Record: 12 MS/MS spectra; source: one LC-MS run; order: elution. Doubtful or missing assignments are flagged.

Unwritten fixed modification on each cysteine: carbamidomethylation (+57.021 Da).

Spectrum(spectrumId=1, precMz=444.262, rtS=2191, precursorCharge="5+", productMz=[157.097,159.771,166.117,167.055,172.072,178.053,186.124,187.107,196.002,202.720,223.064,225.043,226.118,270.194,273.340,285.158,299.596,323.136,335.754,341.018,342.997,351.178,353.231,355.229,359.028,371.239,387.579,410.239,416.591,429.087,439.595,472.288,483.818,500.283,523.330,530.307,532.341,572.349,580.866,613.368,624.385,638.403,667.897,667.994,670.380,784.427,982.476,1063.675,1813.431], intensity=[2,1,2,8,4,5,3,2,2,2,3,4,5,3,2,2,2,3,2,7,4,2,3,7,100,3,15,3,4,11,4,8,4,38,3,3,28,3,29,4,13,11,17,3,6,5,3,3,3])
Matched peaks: 638.40: y5 | 483.82: y8++ +SKI | 1063.68: y9 +P | 532.34: y9++ | 355.23: y9+++ | 580.87: y10++ +P | 387.58: y10+++ | 624.39: y11++ +S | 416.59: y11+++ | 667.90: y12++ +S | 270.19: b2 +RI | 371.24: b3 +T | 186.12: b3++ | 500.28: b4 +E | 613.37: b5 +L | 670.38: b6 +G | 784.43: b7 +N | 523.33: y9-H2O++ | 572.35: y10-NH3++ | 353.23: b3-H2O | 472.29: a4 | 172.07: int GN | 187.11: int VS | 410.24: int PPSK
Interpretation: RITELGNVSSPPSKIPLRPR (prob. 99%)
Explained intensity: 54%; Observed mass: 2216.274 Da

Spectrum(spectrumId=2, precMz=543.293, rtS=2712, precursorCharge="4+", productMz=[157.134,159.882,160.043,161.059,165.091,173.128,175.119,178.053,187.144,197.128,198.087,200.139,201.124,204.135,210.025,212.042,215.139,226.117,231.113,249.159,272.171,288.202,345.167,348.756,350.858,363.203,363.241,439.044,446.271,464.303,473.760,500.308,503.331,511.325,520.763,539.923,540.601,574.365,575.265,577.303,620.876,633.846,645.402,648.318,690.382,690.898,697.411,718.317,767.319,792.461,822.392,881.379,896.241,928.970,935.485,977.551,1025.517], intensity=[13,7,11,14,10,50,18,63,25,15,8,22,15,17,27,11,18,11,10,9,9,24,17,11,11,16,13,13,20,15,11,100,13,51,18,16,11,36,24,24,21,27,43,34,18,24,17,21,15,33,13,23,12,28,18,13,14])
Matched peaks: 503.33: y4 | 574.37: y5 +A | 645.40: y6 +A | 792.46: y7 +F | 977.55: y9 +GQ | 928.97: y17++ | 215.14: b2 +IT | 197.13: b2-H2O | 187.14: a2
Interpretation: ITVSGYDKSEIGQFAATVRK (prob. 90%)
Explained intensity: 19%; Observed mass: 2169.143 Da

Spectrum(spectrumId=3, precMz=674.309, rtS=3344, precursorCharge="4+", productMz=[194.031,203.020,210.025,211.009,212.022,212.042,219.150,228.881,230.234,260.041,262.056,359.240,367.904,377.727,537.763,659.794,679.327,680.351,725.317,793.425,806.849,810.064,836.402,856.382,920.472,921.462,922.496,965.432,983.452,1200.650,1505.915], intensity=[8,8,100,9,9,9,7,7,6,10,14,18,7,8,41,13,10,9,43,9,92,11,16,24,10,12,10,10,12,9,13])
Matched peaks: 359.24: y3 +AIR | 537.76: y9++ | 659.79: y11++ +ED | 725.32: y12++ +M | 806.85: y13++ +Y | 856.38: y14++ +V | 965.43: y16++ +AF | 836.40: b8 | 983.45: b9 +F
Interpretation: VDM[+15.9949]KAGFAFVYMEDERDAEDAIR (prob. 90%)
Explained intensity: 48%; Observed mass: 2693.207 Da

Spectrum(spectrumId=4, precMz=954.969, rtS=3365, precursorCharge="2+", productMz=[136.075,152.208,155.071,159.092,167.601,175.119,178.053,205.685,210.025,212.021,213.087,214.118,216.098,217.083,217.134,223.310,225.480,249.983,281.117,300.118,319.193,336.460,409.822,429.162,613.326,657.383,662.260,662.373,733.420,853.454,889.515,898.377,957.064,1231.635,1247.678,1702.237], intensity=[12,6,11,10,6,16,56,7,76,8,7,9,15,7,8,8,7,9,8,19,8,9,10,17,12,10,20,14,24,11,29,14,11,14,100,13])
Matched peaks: 175.12: y1 +R | 662.37: y6 | 733.42: y7 +A | 889.52: y9 +GV | 1247.68: y12 +PFN | 662.26: b6 | 213.09: b2-H2O | 300.12: b3-H2O | 429.16: b4-H2O
Interpretation: [+42.0106]-STSENTPFNGVASSTIVR (prob. 90%)
Explained intensity: 39%; Observed mass: 1907.923 Da

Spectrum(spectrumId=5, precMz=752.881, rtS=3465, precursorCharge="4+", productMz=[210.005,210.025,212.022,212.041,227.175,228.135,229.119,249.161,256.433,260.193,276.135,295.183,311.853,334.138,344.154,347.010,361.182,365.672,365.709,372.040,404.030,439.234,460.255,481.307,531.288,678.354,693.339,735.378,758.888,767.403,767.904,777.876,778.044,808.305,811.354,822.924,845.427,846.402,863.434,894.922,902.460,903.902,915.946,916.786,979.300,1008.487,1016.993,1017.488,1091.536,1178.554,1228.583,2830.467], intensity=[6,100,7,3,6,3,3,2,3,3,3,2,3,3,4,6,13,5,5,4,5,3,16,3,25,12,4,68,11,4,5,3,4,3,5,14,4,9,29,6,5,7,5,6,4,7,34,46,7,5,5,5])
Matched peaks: 361.18: y3 +ADR | 460.26: y4 +V | 531.29: y5 +A | 678.35: y6 +F | 735.38: y7 +G | 863.43: y8 +Q | 1091.54: y10 +DL | 227.18: b2 +LI | 758.89: b14++ | 822.92: b15++ +Q | 915.95: b16++ +W | 1016.99: b18++ +SD | 344.15: y3-NH3 | 845.43: y8-H2O | 846.40: y8-NH3 | 1008.49: b18-NH3++ | 229.12: int DL | 276.14: int GFA | 334.14: int EGF | 1017.49: b18++ M+1
Interpretation: LIEEGFKIRGNSGDQWSDLQGFAVADR (prob. 90%)
Explained intensity: 57%; Observed mass: 3007.495 Da

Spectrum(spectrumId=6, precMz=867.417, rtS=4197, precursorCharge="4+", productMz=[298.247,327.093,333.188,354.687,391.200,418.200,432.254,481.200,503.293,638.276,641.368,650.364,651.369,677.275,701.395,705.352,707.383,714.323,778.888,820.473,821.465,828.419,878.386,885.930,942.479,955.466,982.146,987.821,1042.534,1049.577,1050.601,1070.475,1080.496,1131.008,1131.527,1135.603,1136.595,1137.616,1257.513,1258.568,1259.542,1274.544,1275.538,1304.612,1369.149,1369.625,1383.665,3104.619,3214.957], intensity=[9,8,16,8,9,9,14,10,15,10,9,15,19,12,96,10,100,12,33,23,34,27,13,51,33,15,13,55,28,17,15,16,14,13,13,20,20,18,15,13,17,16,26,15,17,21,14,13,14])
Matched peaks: 503.29: y4 | 701.40: y6 +PT | 705.35: y11++ | 778.89: y12++ +F | 828.42: y13++ +V | 885.93: y14++ +D | 942.48: y15++ +L | 1042.53: y17++ +SL | 955.47: y23+++ | 987.82: y24+++ +P | 1080.50: y26+++ +YD | 391.20: b3 +VQY
Interpretation: VQYDPKECSFESLLDVFWNRHDPTTLNR (prob. 90%)
Explained intensity: 37%; Observed mass: 3465.639 Da

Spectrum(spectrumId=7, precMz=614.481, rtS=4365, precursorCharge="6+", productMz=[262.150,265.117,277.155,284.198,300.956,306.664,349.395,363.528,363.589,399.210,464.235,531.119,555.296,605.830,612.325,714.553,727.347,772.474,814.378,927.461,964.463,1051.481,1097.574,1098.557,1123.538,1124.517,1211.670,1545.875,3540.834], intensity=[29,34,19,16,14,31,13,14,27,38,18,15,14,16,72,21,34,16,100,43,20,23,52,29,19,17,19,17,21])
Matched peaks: 262.15: y2 +SR | 399.21: y3 +H | 555.30: y5 +GV | 612.33: y6 +G | 306.66: y6++ | 727.35: y7 +D | 814.38: y8 +S | 927.46: y9 +L | 464.24: y9++ | 1097.57: y11 +GL | 605.83: y12++ +I | 277.16: b2 +IY | 284.20: int LIG
Interpretation: IYEDEGFKYISQSFEKGTVHLIGLLSDGGVHSR (prob. 90%)
Explained intensity: 60%; Observed mass: 3680.842 Da

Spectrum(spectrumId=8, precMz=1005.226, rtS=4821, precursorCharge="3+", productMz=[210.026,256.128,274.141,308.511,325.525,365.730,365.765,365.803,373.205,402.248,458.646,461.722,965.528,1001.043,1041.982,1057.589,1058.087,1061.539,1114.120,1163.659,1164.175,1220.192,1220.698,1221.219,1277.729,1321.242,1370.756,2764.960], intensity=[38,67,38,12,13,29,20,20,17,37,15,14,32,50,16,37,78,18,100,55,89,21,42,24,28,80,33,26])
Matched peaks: 402.25: y3 +INR | 461.72: y9++ | 965.53: y18++ | 1001.04: y19++ +A | 1057.59: y20++ +L | 1114.12: y21++ +L | 1163.66: y22++ +V | 1220.19: y23++ +L | 1277.73: y24++ +D | 1321.24: y25++ +S | 1370.76: y26++ +V | 274.14: b3 +SSV | 373.21: b4 +V | 256.13: b3-H2O | 1058.09: y20++ M+1 | 1220.70: y23++ M+1
Interpretation: SSVVSDLVLLACVGLRPILVHGGGPDINR (prob. 90%)
Explained intensity: 70%; Observed mass: 3012.656 Da

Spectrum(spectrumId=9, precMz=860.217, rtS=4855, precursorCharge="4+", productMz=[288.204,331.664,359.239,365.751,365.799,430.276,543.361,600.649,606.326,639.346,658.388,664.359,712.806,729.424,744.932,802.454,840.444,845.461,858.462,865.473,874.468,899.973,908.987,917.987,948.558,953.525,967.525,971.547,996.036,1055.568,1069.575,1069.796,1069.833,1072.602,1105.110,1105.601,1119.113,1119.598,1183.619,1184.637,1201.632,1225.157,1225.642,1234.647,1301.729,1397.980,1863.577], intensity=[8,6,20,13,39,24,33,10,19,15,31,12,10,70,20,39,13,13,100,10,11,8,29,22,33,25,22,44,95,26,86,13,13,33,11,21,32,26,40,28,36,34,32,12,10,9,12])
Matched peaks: 288.20: y2 +LR | 359.24: y3 +A | 430.28: y4 +A | 543.36: y5 +L | 658.39: y6 +D | 729.42: y7 +A | 858.46: y8 +E | 971.55: y9 +L | 1072.60: y10 +T | 1201.63: y11 +E | 948.56: b8 | 744.93: b13++ | 802.45: b14++ +D | 874.47: b16++ +GS | 917.99: b17++ +S | 967.53: b18++ +V | 996.04: b19++ +G | 664.36: b19+++ | 1069.58: b20++ +F | 1119.11: b21++ +V | 1183.62: b22++ +E | 840.44: y8-H2O | 953.53: y9-H2O | 1055.57: y10-NH3 | 1184.64: y11-NH3 | 865.47: b16-H2O++ | 908.99: b17-H2O++ | 1225.16: b23-H2O++ | 1225.64: b23-NH3++
Interpretation: IRVHILTDGRDVLDGSSVGFVETLEADLAALR (prob. 99%)
Explained intensity: 79%; Observed mass: 3436.839 Da

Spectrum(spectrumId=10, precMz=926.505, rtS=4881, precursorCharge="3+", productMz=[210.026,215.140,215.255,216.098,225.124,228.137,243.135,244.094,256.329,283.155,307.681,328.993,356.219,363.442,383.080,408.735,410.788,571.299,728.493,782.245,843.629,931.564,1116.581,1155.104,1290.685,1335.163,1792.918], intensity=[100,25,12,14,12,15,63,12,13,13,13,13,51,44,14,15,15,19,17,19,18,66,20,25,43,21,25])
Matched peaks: 931.56: y8 | 1155.10: y19++ | 243.14: b2 +EL | 356.22: b3 +L | 1792.92: y15-NH3 | 225.12: b2-H2O | 215.14: a2 | 216.10: int NE-CO | 228.14: int IN | 244.09: int NE
Interpretation: ELLIWVTINEIYTEEPPTKITFK (prob. 60%); alternatively something unlisted (prob. 40%)
Observed mass: 2776.493 Da

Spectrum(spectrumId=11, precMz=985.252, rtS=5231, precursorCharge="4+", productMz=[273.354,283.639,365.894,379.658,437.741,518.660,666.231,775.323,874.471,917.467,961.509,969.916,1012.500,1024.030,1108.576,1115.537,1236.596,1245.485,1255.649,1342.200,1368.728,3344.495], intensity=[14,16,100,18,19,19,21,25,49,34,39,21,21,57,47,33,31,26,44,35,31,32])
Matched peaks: 874.47: y8 | 437.74: y8++ | 961.51: y9 +S | 1108.58: y10 +F | 1255.65: y11 +F | 1368.73: y12 +L | 1024.03: b18++ | 1342.20: b23++
Interpretation: KNHVYLVMGAIEKEGYTLYCTVLFFSPQGQFLGK (prob. 60%); alternatively something unlisted (prob. 40%)
Observed mass: 3936.979 Da

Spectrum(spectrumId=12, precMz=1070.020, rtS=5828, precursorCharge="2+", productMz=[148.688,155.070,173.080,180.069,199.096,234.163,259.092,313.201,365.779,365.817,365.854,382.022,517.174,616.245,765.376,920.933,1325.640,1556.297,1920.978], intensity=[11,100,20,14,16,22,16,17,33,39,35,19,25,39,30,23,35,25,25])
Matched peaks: 765.38: y7 | 1325.64: y11 | 259.09: b2 +[+42.0106]-SE | 517.17: b4 +EE | 616.25: b5 +V
Interpretation: [+42.0106]-SEEEVVVLNFWPSMFGAR (prob. 90%)
Explained intensity: 27%; Observed mass: 2138.025 Da

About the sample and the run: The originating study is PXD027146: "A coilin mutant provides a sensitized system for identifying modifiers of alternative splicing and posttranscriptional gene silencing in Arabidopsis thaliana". The sample analysed here came from Arabidopsis thaliana. The sample: strain: Col-0; material: seedlings; time: 2 weeks old. Proteolysis was carried out with trypsin. MS2 spectra: HCD, acquired on Q Exactive.